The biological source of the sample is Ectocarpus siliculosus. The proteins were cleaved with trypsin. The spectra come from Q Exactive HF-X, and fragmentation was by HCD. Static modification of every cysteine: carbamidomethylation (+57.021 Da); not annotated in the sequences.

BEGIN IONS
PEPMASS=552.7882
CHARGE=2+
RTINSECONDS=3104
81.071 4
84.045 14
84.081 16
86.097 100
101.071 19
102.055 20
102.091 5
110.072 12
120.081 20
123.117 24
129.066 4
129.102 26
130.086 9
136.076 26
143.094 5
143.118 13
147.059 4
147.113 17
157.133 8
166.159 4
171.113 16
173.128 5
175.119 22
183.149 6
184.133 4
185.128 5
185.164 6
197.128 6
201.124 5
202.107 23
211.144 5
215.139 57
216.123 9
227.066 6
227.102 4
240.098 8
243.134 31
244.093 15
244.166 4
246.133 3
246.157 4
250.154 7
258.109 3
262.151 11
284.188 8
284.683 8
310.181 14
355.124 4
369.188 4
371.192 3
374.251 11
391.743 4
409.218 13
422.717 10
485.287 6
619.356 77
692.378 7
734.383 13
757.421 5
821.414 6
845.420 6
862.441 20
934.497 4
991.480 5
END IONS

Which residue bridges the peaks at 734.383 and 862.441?
Observed 128.058, residue mass 128.059, matched to glutamine (Q).

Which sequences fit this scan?
LEQDPLFSR
Confidence in the match: very strong

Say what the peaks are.
- 175.12: y1+
- 262.15: y2+
- 409.22: y3+
- 619.36: y5+
- 310.18: y5++
- 734.38: y6+
- 862.44: y7+
- 991.48: y8+
- 243.13: b2+
- 371.19: b3+
- 845.42: y7-NH3+
- 422.72: y7-H2O++
- 215.14: a2+
- 183.15: int. PL-CO
- 211.14: int. PL
- 240.10: int. EQ-H2O
- 244.09: int. QD
- 258.11: int. EQ
- 84.05: immonium E-H2O
- 86.10: immonium L/I
- 101.07: immonium Q
- 102.06: immonium E
- 120.08: immonium F